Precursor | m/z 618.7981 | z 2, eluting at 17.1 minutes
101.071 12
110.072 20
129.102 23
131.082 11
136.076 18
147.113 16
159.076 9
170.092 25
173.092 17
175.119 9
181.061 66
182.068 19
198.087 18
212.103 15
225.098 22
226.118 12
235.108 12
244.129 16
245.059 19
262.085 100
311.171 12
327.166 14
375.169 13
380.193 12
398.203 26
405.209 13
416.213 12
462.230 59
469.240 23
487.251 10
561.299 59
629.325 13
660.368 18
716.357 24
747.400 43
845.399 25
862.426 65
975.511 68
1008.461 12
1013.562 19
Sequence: NM[Oxidation]LDSVVGGNSK, probability 99%
Formula: C49H85N15O20S
Monoisotopic mass: 1235.5816 Da
Precursor mass error: +0.0 ppm
Matched intensity: 55%
Backbone bonds with an ion: 8 of 11
Peptide ends: one end was not made by the enzyme
Order taken from the database: N1-M2, G9-S11
Fragment assignments:
y1 147.113
y4 405.209
y5 462.230
y6 561.299
y7 660.368
y8 747.400
y9 862.426
y10 975.511
b2 262.085
b3 375.169
y1-H2O 129.102
y9-NH3 845.399
b2-CH4SO 198.087
b2-NH3 245.059
b3-CH4SO 311.171

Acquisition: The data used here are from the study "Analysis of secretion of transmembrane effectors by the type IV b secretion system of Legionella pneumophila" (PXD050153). The sample material stems from Legionella pneumophila. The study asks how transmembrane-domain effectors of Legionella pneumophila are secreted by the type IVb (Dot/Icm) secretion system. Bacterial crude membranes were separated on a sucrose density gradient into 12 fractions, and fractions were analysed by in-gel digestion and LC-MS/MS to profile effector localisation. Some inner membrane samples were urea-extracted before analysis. Digestion: trypsin. Recorded with HCD fragmentation (instrument: Q Exactive).